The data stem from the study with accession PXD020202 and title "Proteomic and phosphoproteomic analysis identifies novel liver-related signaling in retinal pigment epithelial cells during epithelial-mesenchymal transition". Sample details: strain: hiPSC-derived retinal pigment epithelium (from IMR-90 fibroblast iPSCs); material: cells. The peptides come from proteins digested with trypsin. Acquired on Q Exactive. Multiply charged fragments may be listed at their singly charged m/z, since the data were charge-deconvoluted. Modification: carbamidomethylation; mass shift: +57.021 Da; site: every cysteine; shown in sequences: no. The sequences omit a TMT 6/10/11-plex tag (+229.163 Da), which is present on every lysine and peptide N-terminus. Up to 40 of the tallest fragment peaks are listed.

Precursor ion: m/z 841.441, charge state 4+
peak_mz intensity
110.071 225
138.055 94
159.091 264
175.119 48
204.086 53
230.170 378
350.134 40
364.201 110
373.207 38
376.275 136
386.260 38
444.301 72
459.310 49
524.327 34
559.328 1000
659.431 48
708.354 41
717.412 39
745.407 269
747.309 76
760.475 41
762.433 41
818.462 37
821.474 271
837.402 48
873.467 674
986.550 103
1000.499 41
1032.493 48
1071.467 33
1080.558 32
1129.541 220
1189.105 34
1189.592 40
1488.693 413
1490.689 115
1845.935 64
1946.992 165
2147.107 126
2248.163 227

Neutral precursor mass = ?
The value is 3361.735 Da, the product of (m/z − 1.00728) and 4.

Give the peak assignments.
- 175.119: y1
- 524.327: y4
- 1000.499: y9
- 1129.541: y10
- 1488.693: y13
- 1845.935: y14
- 1946.992: y15
- 2147.107: y17
- 2248.163: y18
- 1189.105: y19++
- 444.301: b2
- 559.328: b3
- 745.407: b4
- 873.467: b5
- 986.550: b6
- 717.412: a4
- 459.310: TK internal
- 659.431: SITK internal
- 110.071: imm(H)
- 159.091: imm(W)
- 230.170: tag ion

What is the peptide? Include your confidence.
1. TLDWQLETSITKPFDECGGTTHVLR (prob. 99%)

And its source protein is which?
Protein HIRA (HIRA, P54198), residues 203 to 227.